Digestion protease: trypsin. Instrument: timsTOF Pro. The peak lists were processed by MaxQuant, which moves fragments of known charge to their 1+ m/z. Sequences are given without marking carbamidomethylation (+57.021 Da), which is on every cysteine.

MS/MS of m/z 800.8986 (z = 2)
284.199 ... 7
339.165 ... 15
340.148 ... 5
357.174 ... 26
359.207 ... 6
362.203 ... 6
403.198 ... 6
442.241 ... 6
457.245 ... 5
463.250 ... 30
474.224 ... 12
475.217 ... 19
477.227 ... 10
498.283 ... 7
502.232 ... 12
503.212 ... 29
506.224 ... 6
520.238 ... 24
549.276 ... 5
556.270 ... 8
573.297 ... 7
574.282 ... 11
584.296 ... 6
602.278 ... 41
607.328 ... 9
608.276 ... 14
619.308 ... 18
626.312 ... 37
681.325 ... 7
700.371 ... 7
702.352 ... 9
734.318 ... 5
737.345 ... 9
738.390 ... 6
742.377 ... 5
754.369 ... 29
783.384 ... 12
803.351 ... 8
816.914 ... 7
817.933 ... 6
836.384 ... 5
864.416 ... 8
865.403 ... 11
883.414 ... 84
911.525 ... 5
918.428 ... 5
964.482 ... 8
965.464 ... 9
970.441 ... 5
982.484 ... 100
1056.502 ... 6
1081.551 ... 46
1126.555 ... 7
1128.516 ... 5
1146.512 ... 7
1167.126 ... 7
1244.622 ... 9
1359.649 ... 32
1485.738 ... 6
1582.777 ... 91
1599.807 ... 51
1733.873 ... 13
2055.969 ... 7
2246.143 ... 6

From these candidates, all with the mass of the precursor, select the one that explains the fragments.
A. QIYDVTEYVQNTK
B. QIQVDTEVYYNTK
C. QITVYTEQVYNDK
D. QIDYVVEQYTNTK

Chosen: D (QIDYVVEQYTNTK). Matching the b and y ions to the spectrum gives 6 for A, 3 for B, 1 for C and 12 for D.

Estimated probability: 99%
Labelled peaks: b3-H2O = 339.165, b3-NH3 = 340.148, b3 = 357.174, y3 = 362.203, y4 = 463.250, b4-H2O = 502.232, b4-NH3 = 503.212, b4 = 520.238, b5-NH3 = 602.278, b5 = 619.308, y5 = 626.312, b6-H2O = 700.371, y6-NH3 = 737.345, y6 = 754.369, y7-H2O = 865.403, y7 = 883.414, y8-NH3 = 965.464, y8 = 982.484, y9 = 1081.551, y10 = 1244.622, y11 = 1359.649